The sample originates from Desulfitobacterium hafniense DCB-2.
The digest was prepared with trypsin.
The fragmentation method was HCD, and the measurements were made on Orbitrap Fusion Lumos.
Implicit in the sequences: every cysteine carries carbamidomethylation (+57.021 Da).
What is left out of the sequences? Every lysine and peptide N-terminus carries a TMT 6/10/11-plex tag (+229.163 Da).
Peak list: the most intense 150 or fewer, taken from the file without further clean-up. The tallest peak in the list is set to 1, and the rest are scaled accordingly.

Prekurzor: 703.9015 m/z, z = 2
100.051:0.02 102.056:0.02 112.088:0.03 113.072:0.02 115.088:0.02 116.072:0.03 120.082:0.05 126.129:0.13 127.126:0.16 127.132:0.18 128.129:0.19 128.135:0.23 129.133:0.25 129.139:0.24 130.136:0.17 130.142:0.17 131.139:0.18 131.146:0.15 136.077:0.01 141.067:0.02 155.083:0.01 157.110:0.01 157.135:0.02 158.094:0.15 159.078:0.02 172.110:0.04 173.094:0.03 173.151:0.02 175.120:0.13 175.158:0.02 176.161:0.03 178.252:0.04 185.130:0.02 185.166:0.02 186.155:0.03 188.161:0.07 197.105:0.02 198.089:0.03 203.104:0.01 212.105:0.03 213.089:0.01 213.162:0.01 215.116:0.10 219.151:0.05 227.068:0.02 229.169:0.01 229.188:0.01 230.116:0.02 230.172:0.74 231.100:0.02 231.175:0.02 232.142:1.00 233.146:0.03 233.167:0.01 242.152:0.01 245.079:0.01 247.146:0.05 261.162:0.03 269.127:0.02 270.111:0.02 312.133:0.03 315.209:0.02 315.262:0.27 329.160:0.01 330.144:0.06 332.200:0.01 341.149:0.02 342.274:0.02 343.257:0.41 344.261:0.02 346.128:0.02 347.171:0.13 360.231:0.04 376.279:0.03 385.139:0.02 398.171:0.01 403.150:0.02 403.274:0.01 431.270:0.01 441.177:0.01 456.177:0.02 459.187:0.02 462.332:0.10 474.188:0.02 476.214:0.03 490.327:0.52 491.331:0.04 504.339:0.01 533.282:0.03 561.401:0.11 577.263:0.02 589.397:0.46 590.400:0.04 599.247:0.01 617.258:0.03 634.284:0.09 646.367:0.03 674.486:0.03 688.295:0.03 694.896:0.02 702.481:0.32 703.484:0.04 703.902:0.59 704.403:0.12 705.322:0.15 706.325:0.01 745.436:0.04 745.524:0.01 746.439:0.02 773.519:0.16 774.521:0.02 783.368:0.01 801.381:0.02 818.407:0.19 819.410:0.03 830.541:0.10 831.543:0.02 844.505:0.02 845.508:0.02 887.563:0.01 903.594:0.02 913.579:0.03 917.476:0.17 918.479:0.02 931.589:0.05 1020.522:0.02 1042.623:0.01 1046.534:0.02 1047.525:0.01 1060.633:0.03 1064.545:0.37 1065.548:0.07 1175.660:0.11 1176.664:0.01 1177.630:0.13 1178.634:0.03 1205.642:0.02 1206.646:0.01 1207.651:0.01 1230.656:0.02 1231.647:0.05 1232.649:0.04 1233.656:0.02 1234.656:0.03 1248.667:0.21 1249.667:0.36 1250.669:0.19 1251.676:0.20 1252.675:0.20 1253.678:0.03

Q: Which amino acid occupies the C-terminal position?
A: Arginine, i.e. R.

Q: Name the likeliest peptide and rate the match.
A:
#1 LFVLAGTEDGR (confidence 0.99)

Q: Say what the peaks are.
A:
m/z 102.056: imm. E
m/z 112.088: imm. R-NH3
m/z 120.082: imm. F
m/z 126.129: reporter
m/z 127.126: reporter
m/z 127.132: reporter
m/z 128.129: reporter
m/z 128.135: reporter
m/z 129.133: reporter
m/z 129.139: reporter
m/z 130.136: reporter
m/z 130.142: reporter
m/z 131.139: reporter
m/z 131.146: reporter
m/z 141.067: int. GT-H2O
m/z 157.110: y1-H2O
m/z 157.135: int. LA-CO
m/z 158.094: y1-NH3
m/z 159.078: int. GT
m/z 175.120: y1
m/z 185.130: int. LA
m/z 185.166: int. VL-CO
m/z 203.104: int. TE-CO
m/z 212.105: int. AGT-H2O
m/z 213.089: int. TE-H2O
m/z 213.162: int. VL
m/z 215.116: y2-NH3
m/z 219.151: int. FV-CO
m/z 227.068: int. ED-H2O
m/z 230.116: int. AGT
m/z 230.172: cleaved tag
m/z 231.100: int. TE
m/z 231.175: cleaved tag 13C
m/z 232.142: y2
m/z 233.146: y2 13C
m/z 242.152: int. LAG
m/z 245.079: int. ED
m/z 247.146: int. FV
m/z 315.262: a1
m/z 329.160: y3-H2O
m/z 330.144: y3-NH3
m/z 343.257: b1
m/z 344.261: b1 13C
m/z 346.128: int. TED
m/z 347.171: y3
m/z 360.231: int. FVL
m/z 403.150: int. GTED
m/z 431.270: int. FVLA
m/z 459.187: y4-NH3
m/z 462.332: a2
m/z 476.214: y4
m/z 490.327: b2
m/z 491.331: b2 13C
m/z 561.401: a3
m/z 577.263: y5
m/z 589.397: b3
m/z 590.400: b3 13C
m/z 617.258: y6-NH3
m/z 634.284: y6
m/z 688.295: y7-NH3
m/z 694.896: prec-H2O++
m/z 703.902: prec++
m/z 704.403: prec++ 13C
m/z 745.524: a5
m/z 773.519: b5
m/z 774.521: b5 13C
m/z 801.381: y8-NH3
m/z 818.407: y8
m/z 819.410: y8 13C
m/z 830.541: b6
m/z 831.543: b6 13C
m/z 903.594: a7
m/z 913.579: b7-H2O
m/z 917.476: y9
m/z 918.479: y9 13C
m/z 931.589: b7
m/z 1042.623: b8-H2O
m/z 1046.534: y10-H2O
m/z 1060.633: b8
m/z 1064.545: y10
m/z 1065.548: y10 13C
m/z 1175.660: b9
m/z 1176.664: b9 13C

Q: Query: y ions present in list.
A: y1, y2, y3, y4, y5, y6, y8, y9 and y10.

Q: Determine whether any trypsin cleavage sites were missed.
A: Zero missed sites.

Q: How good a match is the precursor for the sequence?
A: Calculated m/z: 703.8957; error: +8.3 ppm.